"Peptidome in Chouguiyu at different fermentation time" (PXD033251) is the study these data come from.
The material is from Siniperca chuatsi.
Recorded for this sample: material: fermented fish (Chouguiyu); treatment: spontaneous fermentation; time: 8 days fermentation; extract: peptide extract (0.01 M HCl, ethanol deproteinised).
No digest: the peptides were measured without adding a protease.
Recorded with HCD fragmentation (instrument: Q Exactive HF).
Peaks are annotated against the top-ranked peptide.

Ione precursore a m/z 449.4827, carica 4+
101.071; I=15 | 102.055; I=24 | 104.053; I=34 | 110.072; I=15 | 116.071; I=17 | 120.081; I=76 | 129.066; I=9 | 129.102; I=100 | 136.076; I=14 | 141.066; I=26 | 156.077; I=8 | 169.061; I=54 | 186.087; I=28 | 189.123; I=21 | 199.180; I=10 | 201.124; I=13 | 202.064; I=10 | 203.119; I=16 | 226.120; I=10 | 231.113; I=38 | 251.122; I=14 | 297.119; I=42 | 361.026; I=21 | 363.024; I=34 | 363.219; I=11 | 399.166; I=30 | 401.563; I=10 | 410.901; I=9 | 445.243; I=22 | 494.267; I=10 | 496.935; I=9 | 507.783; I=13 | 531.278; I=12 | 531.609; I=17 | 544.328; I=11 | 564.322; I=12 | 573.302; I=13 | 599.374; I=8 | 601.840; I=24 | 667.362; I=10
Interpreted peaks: 189.123: y2 +LG, 544.328: y10++, 363.219: y10+++, 601.840: y11++ +D, 401.563: y11+++, 667.362: y12++ +M, 445.243: y12+++, 494.267: y13+++ +F, 169.061: b2-H2O, 297.119: b3-H2O, 102.055: a1, 186.087: int. GQ, 101.071: Imm-Q, 104.053: Imm-M, 120.081: Imm-F
Peptide candidates:
- EGQFMDNKKASEKLLG (90%)
Modifications: none | Elemental formula: C77H127N21O26S | Calculated mass: 1793.8982 Da | Precursor error: +2.0 ppm | Matched intensity: 45% | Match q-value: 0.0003 | Precursor neutral mass: 1793.902 Da